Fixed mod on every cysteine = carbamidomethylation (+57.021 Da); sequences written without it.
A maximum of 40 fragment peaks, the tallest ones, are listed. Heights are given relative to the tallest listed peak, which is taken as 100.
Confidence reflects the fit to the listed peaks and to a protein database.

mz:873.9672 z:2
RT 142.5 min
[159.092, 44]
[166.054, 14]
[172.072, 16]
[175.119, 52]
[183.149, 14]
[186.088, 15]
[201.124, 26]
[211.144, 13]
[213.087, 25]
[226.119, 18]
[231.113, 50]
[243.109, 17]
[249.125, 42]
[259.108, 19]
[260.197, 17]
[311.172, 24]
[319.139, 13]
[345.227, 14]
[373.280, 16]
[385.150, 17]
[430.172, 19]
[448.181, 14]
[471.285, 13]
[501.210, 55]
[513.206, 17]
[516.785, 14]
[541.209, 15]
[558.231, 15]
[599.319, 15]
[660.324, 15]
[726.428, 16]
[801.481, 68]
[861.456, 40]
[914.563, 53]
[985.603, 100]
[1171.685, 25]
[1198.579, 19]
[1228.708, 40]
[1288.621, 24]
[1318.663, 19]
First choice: EFGNAGWALGSNGLLLK
ID confidence: 99%
Modifications: none; Calculated monoisotopic mass: 1745.9101 Da; Mass error: +5.6 ppm; Backbone bonds with an ion: 8 of 16
Explained peaks:
[159.092, 44] (W immonium)
[166.054, 14] (unassigned)
[172.072, 16] (internal-GN)
[175.119, 52] (unassigned)
[183.149, 14] (unassigned)
[186.088, 15] (internal-NA)
[201.124, 26] (unassigned)
[211.144, 13] (unassigned)
[213.087, 25] (unassigned)
[226.119, 18] (unassigned)
[231.113, 50] (unassigned)
[243.109, 17] (internal-GNA)
[249.125, 42] (a2)
[259.108, 19] (b2-H2O)
[260.197, 17] (y2)
[311.172, 24] (unassigned)
[319.139, 13] (internal-FGN)
[345.227, 14] (unassigned)
[373.280, 16] (y3)
[385.150, 17] (unassigned)
[430.172, 19] (b4-H2O)
[448.181, 14] (b4)
[471.285, 13] (unassigned)
[501.210, 55] (b5-H2O)
[513.206, 17] (unassigned)
[516.785, 14] (unassigned)
[541.209, 15] (unassigned)
[558.231, 15] (b6-H2O)
[599.319, 15] (unassigned)
[660.324, 15] (unassigned)
[726.428, 16] (unassigned)
[801.481, 68] (y8)
[861.456, 40] (unassigned)
[914.563, 53] (y9)
[985.603, 100] (y10)
[1171.685, 25] (y11)
[1198.579, 19] (unassigned)
[1228.708, 40] (y12)
[1288.621, 24] (unassigned)
[1318.663, 19] (unassigned)

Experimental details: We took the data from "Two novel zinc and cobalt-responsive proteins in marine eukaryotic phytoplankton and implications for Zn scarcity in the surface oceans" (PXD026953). Digestion enzyme: trypsin. The spectra were recorded on Q Exactive.